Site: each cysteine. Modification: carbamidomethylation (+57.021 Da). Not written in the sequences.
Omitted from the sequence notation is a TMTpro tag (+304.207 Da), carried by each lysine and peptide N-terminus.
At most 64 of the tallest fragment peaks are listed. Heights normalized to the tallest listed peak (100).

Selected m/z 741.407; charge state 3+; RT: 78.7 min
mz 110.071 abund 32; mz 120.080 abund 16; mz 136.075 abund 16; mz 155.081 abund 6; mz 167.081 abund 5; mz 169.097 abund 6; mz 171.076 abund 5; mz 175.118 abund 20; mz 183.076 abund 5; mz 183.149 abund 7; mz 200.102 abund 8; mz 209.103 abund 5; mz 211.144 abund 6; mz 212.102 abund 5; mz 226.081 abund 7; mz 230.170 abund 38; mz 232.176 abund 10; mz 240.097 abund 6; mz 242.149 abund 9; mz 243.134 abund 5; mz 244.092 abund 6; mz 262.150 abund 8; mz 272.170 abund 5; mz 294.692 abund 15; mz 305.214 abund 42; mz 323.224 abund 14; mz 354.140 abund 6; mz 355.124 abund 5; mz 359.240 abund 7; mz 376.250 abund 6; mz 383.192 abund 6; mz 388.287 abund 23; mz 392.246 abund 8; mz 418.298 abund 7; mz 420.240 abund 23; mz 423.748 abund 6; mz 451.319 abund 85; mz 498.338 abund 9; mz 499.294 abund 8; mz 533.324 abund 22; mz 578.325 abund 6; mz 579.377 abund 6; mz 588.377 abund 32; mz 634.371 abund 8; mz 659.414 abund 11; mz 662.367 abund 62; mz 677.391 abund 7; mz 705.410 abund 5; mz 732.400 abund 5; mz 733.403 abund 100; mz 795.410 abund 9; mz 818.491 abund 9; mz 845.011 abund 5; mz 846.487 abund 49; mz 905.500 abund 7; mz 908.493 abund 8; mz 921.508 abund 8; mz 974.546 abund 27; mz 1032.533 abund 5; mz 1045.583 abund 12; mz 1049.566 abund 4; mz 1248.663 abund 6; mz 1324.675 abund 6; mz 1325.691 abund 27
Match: DLEALQAQQDFAHK - very high, 99%
Chemical formula: C86[13C]14H158N22[15N]4O30; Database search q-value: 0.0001; Source protein: GRIP and coiled-coil domain-containing protein 2 (Gcc2, Q8CHG3); Order taken from the database: D10-F11
Peak labels:
733.403,b4
451.319,y1
662.367,b3
846.487,b5
305.214,whole tag
110.071,immonium H
588.377,y2
974.546,b6
420.240,b1
533.324,b2
120.080,immonium F
294.692,y2^2
1045.583,b7
659.414,y3
818.491,a5
242.149,internal-LQ
200.102,internal-QA
634.371,a3
392.246,a1
921.508,y5
244.092,internal-QD
1248.663,y8
1032.533,y6-17
705.410,a4
243.134,internal-LE
209.103,internal-AH
1049.566,y6

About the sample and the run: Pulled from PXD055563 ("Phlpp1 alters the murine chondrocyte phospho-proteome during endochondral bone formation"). Derived from Mus musculus. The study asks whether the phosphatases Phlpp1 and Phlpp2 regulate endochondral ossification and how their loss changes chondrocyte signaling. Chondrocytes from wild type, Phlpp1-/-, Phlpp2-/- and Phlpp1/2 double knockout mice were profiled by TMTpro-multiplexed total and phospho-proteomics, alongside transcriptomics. Conditions of this sample: material: chondrocytes; extract: total protein (unenriched); fraction: 12. The peptides result from digestion with trypsin. The mass spectrometer was Orbitrap Fusion Lumos.